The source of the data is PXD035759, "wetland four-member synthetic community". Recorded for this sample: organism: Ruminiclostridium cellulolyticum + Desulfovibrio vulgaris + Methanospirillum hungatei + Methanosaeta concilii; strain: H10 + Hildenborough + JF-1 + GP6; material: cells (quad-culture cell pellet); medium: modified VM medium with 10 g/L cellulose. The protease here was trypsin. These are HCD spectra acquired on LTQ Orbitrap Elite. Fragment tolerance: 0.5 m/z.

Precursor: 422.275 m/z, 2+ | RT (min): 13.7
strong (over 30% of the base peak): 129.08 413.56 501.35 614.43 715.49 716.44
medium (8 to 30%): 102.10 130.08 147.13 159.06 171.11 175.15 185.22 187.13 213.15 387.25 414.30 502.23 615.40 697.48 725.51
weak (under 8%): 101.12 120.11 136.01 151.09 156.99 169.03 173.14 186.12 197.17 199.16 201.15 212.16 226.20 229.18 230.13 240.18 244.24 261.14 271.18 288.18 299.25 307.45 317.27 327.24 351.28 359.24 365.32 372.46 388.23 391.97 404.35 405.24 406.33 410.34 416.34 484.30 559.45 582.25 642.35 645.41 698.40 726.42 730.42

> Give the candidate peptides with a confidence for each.
KTINVLR
Posterior probability: 99%

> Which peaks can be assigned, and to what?
175.15,y1
288.18,y2
387.25,y3
501.35,y4
614.43,y5
715.49,y6
230.13,b2
271.18,y2-NH3
484.30,y4-NH3
697.48,y6-H2O
212.16,b2-H2O
213.15,b2-NH3
101.12,a1
413.56,precursor-H2O^2
388.23,y3 M+1
502.23,y4 M+1
615.40,y5 M+1
716.44,y6 M+1

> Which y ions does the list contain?
y1, y2, y3, y4, y5 and y6.

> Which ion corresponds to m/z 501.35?
Assignment for m/z 501.35: y4, i.e. the last 4 residues (NVLR), charge 1+.

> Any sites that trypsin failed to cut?
1 (after K1).

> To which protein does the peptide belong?
Ribosome-recycling factor (frr, B8I6D5, Ruminiclostridium cellulolyticum), residues 15 to 21.